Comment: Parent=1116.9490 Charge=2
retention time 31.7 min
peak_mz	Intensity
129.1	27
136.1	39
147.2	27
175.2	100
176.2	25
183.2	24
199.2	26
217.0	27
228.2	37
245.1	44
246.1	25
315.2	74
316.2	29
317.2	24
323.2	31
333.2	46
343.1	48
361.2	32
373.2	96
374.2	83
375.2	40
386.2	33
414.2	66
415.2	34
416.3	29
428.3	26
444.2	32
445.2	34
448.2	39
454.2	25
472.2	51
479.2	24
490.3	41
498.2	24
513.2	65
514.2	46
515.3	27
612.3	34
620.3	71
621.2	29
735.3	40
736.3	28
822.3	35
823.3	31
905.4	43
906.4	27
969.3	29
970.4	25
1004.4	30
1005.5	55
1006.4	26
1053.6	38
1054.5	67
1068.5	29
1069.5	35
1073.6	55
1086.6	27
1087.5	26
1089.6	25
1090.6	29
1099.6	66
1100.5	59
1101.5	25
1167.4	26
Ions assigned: y1-H2O = 129.1; immonium Y = 136.1; y1 = 147.2; b3 = 246.1; y3 = 333.2; b4-H2O = 343.1; b4 = 361.2; y4 = 448.2; b5-H2O = 472.2; b5 = 490.3; y6 = 620.3; y6 isotope = 621.2; y7 = 735.3; y8 = 822.3; y9 = 969.3; y10 = 1068.5; y20 2+ = 1073.6; y11 = 1167.4
Matches:
#1 SGTDEYPGC[+57.0215]VVVM[+15.9949]SN[+0.9840]GDDGEK - 95%
PTMs: carbamidomethylation on C9, oxidation on M13 and deamidation on N15; Intensity explained: 27%; Cleavages seen: 13 of 20; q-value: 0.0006

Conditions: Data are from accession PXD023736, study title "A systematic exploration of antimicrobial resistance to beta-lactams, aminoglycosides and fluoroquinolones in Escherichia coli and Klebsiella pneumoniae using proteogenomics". Source species: Escherichia coli. Protease for the digest: trypsin. Fragmentation by HCD; spectra measured on Orbitrap Fusion Lumos. Fragment masses are of low resolution, good to about 0.5 m/z.